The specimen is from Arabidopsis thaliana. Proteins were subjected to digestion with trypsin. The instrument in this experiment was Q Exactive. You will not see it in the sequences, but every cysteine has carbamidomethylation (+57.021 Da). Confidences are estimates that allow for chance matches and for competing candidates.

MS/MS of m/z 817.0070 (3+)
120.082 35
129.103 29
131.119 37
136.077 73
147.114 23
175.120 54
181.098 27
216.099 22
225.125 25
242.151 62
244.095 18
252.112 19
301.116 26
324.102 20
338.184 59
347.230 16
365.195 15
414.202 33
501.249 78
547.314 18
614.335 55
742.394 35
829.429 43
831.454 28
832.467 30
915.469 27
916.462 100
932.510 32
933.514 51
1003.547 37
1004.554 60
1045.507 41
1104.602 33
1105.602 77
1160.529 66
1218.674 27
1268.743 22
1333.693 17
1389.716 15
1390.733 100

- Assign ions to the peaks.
  175.120 = y1 +R; 338.184 = y2 +Y; 501.249 = y3 +Y; 614.335 = y4 +L; 742.394 = y5 +Q; 829.429 = y6 +S; 916.462 = y7 +S; 1045.507 = y8 +E; 1160.529 = y9 +D; 324.102 = b2 +YC; 216.099 = int SQ; 242.151 = int QL; 244.095 = int QD; 120.082 = immonium F; 136.077 = immonium Y

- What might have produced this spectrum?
  - YCDGASFTGDSQDESSQLYYR (confidence 99%)

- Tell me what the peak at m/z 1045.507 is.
  The signal at m/z 1045.507 corresponds to y8, namely the last 8 residues (ESSQLYYR), charge 1+.

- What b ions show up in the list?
  b2.